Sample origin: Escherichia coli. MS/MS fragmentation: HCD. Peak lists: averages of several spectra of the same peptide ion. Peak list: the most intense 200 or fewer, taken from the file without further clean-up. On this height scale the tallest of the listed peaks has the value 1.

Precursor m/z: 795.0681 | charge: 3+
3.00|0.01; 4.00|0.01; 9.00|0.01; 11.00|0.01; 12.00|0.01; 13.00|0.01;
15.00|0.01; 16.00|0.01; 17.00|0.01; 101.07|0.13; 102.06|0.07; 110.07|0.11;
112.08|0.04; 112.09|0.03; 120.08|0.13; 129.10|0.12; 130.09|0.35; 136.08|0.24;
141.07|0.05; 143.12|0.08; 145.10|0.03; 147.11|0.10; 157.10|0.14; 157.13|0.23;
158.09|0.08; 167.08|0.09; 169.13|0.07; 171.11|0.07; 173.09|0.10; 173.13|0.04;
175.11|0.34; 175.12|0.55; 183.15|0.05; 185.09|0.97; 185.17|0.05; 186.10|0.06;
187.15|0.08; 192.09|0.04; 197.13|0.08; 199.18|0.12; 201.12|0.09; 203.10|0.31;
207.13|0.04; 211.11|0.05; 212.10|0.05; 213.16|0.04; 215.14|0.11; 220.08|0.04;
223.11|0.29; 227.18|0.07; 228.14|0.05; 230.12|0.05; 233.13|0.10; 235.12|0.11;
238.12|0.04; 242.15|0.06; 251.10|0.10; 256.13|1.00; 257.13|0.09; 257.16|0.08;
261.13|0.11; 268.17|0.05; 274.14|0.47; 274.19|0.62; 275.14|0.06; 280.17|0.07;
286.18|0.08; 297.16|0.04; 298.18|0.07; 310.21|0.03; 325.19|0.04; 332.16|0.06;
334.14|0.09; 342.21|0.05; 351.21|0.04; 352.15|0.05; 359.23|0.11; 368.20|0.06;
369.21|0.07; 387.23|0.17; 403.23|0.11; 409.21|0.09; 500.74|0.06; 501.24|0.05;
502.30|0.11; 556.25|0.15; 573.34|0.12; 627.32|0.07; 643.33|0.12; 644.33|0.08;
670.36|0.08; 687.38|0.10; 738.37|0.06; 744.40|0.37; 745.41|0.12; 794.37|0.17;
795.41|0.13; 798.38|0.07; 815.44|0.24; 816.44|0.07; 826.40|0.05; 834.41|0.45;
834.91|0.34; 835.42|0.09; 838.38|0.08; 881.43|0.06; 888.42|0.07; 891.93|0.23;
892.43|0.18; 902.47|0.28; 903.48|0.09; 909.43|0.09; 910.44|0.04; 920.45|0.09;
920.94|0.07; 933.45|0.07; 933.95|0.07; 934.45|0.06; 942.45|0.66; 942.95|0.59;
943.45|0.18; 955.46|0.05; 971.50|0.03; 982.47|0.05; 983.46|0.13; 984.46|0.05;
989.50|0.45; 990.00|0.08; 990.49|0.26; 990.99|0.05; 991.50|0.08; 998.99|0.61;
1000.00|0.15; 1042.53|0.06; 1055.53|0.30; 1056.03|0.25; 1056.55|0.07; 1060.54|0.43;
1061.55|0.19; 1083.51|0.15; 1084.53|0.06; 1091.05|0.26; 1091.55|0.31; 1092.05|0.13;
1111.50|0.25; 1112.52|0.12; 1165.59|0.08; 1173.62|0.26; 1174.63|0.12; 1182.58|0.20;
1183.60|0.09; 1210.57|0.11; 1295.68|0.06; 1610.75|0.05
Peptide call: TTALLTDMNQVLASSAGNAVEVR with a sodium ion in place of a proton (+21.982 Da) (unlocalised)
Estimated probability: 99%
Protein's organism: Escherichia coli
Annotation:
y1 175.12
y2 274.19
y3 403.23
y4 502.30
y5 573.34
y6 687.38
y7 744.40
y8 815.44
y9 902.47
y10 989.50
y11 1060.54
y12 1173.62
y17^2 891.93
y18^2 942.45
y19^2 998.99
y20^2 1055.53
y21^2 1091.05
b2 203.10
b3 274.14
b4 387.23
b7 738.37
b9 983.46
b10 1111.50
b11 1210.57
y1-NH3 158.09
y2-NH3 257.16
y6-NH3 670.36
y10-H2O 971.50
y11-H2O 1042.53
y18-H2O^2 933.45
b2-H2O 185.09
b3-H2O 256.13
b4-H2O 369.21
a2 175.11
a4 359.23
a9 955.46
a10 1083.51
a11 1182.58
internal AV-CO 143.12
internal TA-CO 145.10
internal AV 171.11
internal TA 173.09
internal VL-CO 185.17
internal LT-CO 187.15
internal LT-H2O 197.13
internal LL-CO 199.18
internal VL 213.16
internal LT 215.14
internal LL 227.18
internal QV 228.14
internal TAL-H2O 268.17
internal TAL 286.18
internal LTD(+21.98)-H2O 334.14
internal LTD(+21.98) 352.15
imm. Q 101.07
imm. E 102.06
imm. R-NH3 112.09
b2-H2O isotope 186.10
b3-H2O isotope 257.13
b3 isotope 275.14
y7 isotope 745.41
y8 isotope 816.44
y17^2 isotope 892.43
y9 isotope 903.48
y18-H2O^2 isotope 933.95
y18-H2O^2 2nd isotope 934.45
y18^2 isotope 942.95
y18^2 2nd isotope 943.45
b9 isotope 984.46
y10 isotope 990.49
y10 2nd isotope 991.50
y20^2 isotope 1056.03
y20^2 2nd isotope 1056.55
y11 isotope 1061.55
a10 isotope 1084.53
y21^2 isotope 1091.55
y21^2 2nd isotope 1092.05
b10 isotope 1112.52
y12 isotope 1174.63
a11 isotope 1183.60